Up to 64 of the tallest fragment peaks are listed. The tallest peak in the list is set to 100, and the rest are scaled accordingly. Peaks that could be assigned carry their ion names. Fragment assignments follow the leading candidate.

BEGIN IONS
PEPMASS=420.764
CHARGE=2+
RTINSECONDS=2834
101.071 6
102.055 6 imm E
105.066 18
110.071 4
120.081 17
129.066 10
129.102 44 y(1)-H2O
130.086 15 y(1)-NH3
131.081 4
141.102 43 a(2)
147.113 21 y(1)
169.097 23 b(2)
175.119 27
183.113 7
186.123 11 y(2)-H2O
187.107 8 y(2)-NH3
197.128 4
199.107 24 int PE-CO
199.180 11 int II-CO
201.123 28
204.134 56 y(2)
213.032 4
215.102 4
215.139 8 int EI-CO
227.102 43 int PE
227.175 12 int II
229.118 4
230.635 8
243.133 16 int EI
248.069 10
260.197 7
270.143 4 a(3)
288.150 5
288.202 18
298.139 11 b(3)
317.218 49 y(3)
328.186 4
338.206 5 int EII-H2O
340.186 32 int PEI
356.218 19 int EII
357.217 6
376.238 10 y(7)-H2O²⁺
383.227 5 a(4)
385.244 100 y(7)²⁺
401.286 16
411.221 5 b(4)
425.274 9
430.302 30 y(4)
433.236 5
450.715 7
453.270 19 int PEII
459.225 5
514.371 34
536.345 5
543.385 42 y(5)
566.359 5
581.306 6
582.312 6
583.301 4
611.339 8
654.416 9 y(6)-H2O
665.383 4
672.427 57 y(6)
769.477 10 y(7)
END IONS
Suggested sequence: APEIIIGK, 0.99
Theoretical neutral mass: 839.5117 Da
Intensity explained: 71%
Bonds covered: 7 of 7
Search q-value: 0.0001
Order not fixed by the main ion series: none

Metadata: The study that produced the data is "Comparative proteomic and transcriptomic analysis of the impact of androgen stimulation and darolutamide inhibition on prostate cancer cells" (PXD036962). Sample from Homo sapiens. The sample: strain: VCaP; material: prostate cancer cell line. Digestion protease: trypsin. Acquired on Q Exactive Plus with HCD.